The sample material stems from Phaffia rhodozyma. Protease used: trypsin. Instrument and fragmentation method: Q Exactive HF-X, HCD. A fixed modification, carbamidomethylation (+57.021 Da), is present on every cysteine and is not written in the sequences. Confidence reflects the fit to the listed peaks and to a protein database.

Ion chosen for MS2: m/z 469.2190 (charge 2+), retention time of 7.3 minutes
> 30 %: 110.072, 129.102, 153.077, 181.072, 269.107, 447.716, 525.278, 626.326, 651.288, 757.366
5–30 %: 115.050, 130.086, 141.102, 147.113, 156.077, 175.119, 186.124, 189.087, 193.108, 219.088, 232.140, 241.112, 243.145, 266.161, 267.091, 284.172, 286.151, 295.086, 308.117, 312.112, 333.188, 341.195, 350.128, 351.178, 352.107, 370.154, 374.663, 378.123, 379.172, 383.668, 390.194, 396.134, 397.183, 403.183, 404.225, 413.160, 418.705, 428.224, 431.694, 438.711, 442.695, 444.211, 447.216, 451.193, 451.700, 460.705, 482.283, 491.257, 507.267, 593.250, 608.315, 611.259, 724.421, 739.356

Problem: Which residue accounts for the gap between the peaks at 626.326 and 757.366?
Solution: The gap amounts to 131.040; the matching residue is methionine (M) at residue mass 131.040.

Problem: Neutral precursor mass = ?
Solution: That works out to 936.423 Da: (m/z − 1.00728) × 2.

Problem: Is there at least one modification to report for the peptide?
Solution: Yes. Modification(s): carbamylation on the N-terminus.

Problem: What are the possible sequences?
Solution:
  (+43.01)-HMTPSGHK	fairly high, 90%

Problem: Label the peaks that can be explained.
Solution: 110.072 -> H immonium, 129.102 -> y1-H2O, 130.086 -> y1-NH3, 147.113 -> y1, 153.077 -> a1, 181.072 -> b1, 266.161 -> y2-H2O, 284.172 -> y2, 312.112 -> b2, 341.195 -> y3, 379.172 -> int(PSGH), 413.160 -> b3, 428.224 -> y4, 460.705 -> precursor-NH3^2, 507.267 -> y5-H2O, 525.278 -> y5, 608.315 -> y6-H2O, 626.326 -> y6, 739.356 -> y7-H2O, 757.366 -> y7

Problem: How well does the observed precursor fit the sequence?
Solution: The deviation from the calculated m/z of 469.2191 is -0.1 ppm.